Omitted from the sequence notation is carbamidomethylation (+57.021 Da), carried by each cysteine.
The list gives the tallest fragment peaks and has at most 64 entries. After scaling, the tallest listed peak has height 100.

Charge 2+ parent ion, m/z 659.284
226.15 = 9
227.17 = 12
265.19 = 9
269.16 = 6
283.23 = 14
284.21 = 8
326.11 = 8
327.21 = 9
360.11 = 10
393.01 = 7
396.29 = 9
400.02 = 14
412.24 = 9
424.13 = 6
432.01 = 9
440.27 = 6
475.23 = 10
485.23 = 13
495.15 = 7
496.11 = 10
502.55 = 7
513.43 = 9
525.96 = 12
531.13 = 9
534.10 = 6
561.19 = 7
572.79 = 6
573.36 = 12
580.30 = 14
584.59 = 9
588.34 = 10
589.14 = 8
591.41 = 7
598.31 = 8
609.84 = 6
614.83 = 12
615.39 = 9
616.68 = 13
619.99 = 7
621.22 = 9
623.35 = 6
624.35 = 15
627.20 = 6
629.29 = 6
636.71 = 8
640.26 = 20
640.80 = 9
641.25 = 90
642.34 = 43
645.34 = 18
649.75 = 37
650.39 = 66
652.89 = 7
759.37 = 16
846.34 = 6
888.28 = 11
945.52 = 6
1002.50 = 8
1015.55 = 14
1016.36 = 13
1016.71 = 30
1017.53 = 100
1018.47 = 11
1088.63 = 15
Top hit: EGEGGGGEGLDGGAR
Reliability: good
Modifications: none; Chemical formula: C50H80N18O24; Share of listed intensity explained: 18%; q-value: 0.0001; Precursor neutral mass: 1316.553 Da
Annotation:
360.11 y(4)
412.24 b(5)-H2O
475.23 y(5)
588.34 y(6)
627.20 y(7)-H2O
645.34 y(7)
650.39 parent-H2O²⁺
888.28 y(10)
945.52 y(11)
1002.50 y(12)
1015.55 b(12)

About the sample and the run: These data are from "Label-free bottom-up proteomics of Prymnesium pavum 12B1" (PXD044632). Sample: Prymnesium parvum. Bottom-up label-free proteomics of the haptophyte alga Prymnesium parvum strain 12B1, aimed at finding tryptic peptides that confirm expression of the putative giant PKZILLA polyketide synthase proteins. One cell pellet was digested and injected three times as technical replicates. Protease: trypsin. Mass spectrometer Orbitrap Fusion, fragmentation CID. The fragment scans are low resolution (about ±0.5 m/z).